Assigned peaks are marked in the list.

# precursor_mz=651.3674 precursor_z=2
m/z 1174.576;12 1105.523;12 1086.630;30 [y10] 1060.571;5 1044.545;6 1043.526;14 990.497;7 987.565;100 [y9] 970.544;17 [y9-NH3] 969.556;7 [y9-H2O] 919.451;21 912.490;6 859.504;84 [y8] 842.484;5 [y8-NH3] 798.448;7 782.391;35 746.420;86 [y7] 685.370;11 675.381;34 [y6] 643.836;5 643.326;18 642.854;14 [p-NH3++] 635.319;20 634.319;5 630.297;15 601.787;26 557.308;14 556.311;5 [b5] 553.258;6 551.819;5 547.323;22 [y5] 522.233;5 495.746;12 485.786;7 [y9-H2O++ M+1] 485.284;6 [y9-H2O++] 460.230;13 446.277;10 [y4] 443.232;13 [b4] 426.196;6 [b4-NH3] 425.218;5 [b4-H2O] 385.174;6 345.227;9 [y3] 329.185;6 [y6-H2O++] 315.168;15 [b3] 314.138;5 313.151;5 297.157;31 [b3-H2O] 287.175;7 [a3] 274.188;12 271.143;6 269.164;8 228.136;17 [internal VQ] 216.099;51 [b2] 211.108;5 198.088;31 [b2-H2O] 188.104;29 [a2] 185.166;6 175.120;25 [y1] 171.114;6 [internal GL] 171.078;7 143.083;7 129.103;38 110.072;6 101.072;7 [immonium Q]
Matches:
1) NTVQLAQTTGLR (99%)
Modifications: none
Elemental formula: C54H96N18O19
Precursor error: +7.9 ppm
Cleavages seen: 9 of 11
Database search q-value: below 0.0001
Taxon: Acididesulfobacillus acetoxydans
Further peaks fit a co-eluting peptide: TPDAHFMTEVR (2+, m/z 652.31): y2 274.188, b3 314.138, b4 385.174, b5 522.233, y5 635.319, y6 782.391, y7 919.451, y9 1105.523

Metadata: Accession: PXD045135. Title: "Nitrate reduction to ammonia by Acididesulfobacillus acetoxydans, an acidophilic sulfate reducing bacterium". Biological source: Acididesulfobacillus acetoxydans. Experimental condition: strain: DSM 29876; material: cells; medium: anoxic basal medium with glycerol and yeast extract; time: mid-exponential phase; treatment: nitrate as electron acceptor (20 mM nitrate). Protease for the digest: trypsin. The peptide ions were fragmented by HCD; the mass spectrometer was Orbitrap Exploris 480.